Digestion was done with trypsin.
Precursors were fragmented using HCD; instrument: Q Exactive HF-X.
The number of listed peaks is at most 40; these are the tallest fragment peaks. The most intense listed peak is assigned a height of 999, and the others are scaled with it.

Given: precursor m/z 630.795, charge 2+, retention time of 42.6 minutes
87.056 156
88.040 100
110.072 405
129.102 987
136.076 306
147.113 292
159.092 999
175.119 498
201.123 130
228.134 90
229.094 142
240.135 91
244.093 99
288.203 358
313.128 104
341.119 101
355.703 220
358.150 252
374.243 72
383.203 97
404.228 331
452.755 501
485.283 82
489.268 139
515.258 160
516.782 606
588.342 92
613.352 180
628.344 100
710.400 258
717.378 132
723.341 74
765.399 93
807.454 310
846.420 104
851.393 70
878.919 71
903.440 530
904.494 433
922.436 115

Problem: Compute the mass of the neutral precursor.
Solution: (m/z − 1.00728) × 2 = 1259.575 Da.

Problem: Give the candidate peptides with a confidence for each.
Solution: NGWGEEVDQVK
Estimated probability: 0.99
Other candidates: none

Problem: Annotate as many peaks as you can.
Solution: 147.11 is y(1) +K | 374.24 is y(3) +QV | 489.27 is y(4) +D | 588.34 is y(5) +V | 717.38 is y(6) +E | 846.42 is y(7) +E | 903.44 is y(8) +G | 358.15 is b(3) +NGW | 129.10 is y(1)-18 | 341.12 is b(3)-17 | 87.06 is a(1) | 88.04 is Imm-D | 159.09 is Imm-W